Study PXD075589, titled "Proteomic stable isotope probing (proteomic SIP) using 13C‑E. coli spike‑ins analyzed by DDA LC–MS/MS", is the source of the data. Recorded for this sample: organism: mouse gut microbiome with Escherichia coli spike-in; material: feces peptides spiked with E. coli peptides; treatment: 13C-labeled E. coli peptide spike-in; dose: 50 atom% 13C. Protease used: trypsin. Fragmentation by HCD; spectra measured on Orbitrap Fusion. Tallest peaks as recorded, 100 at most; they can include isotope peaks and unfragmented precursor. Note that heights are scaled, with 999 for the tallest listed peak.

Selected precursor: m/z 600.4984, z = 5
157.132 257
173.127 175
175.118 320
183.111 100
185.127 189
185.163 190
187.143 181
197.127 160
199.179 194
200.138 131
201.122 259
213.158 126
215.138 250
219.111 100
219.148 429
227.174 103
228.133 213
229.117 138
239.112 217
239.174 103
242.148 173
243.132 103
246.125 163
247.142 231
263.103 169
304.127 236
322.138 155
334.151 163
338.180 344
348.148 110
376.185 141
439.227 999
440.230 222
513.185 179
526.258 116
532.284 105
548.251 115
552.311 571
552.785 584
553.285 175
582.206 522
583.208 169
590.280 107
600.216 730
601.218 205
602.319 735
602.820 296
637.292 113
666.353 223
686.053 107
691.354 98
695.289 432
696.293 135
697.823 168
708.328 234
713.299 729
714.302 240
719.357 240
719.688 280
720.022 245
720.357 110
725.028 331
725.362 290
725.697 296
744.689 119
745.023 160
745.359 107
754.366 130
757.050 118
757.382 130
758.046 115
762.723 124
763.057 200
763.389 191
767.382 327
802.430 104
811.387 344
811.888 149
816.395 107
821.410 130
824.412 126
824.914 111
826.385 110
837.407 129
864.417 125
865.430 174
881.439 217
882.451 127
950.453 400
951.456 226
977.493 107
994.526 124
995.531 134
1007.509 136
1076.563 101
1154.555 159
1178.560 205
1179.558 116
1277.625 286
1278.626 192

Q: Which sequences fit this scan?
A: HTC[+57.0215]GGSLITTSHVLTAAHC[+57.0215]INTNLTYR (99%)

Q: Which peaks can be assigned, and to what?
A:
m/z 175.118: y1
m/z 239.112: b2
m/z 338.180: y2
m/z 348.148: b7-H2O²⁺
m/z 439.227: y3
m/z 440.230: y3 M+1
m/z 513.185: b5
m/z 552.311: y4
m/z 582.206: b6-H2O
m/z 583.208: b6-H2O M+1
m/z 666.353: y5
m/z 695.289: b7-H2O
m/z 696.293: b7-H2O M+1
m/z 713.299: b7
m/z 714.302: b7 M+1
m/z 725.028: y19³⁺
m/z 725.362: y19³⁺ M+1
m/z 725.697: y19³⁺ M+2
m/z 744.689: b21³⁺
m/z 745.023: b21³⁺ M+1
m/z 745.359: b21³⁺ M+2
m/z 762.723: y20³⁺
m/z 763.057: y20³⁺ M+1
m/z 763.389: y20³⁺ M+2
m/z 824.412: y14²⁺
m/z 824.914: y14²⁺ M+1
m/z 826.385: b8
m/z 864.417: y7-NH3
m/z 865.430: y15-NH3²⁺
m/z 881.439: y7
m/z 977.493: y8-NH3
m/z 994.526: y8
m/z 995.531: y8 M+1
m/z 1154.555: y9

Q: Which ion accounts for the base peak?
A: The peak at m/z 439.227 is the ion y3, which here means the last 3 residues (TYR), charge 1+.